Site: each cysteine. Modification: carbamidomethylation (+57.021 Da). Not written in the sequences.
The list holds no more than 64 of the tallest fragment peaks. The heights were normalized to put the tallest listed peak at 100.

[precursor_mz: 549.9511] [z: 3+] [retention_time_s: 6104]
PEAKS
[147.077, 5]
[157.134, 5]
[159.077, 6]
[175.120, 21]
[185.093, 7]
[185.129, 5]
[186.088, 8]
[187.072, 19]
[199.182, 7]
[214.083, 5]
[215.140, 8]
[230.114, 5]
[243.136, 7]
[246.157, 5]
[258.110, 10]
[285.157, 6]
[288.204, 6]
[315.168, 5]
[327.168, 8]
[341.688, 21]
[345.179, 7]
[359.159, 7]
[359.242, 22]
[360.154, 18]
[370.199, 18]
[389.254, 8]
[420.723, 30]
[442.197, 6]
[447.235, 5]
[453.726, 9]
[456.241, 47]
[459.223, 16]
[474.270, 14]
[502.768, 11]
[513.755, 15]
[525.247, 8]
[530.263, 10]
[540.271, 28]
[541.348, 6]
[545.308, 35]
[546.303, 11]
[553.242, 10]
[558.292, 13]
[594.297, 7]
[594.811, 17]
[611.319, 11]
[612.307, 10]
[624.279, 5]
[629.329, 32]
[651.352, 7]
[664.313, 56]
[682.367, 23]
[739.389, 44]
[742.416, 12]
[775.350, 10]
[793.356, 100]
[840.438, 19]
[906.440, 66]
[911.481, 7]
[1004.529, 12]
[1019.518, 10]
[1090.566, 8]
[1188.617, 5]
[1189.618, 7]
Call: SSNAVVAILEDCTIR (high)
Chemical formula: C68H118N20O25S | Monoisotopic mass: 1646.8298 Da | Precursor mass error: +1.0 ppm | Intensity explained: 47% | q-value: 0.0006 | Peptide ends: one end was not made by the enzyme | Residues the ladder does not order: S1-A4, D11-C12
Marked peaks: 147.077 a2; 157.134 internal AI-CO; 175.120 y1; 185.129 internal AI; 186.088 internal NA; 215.140 internal TI; 243.136 internal LE; 285.157 internal NAV; 288.204 y2; 360.154 b4; 389.254 y3; 442.197 b5-NH3; 453.726 y7++; 459.223 b5; 558.292 b6; 611.319 b7-H2O; 612.307 b7-NH3; 629.329 b7; 664.313 y5; 742.416 b8; 775.350 y6-H2O; 793.356 y6; 906.440 y7; 1019.518 y8; 1090.566 y9; 1189.618 y10

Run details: Sample species: Arabidopsis thaliana. Protease: trypsin.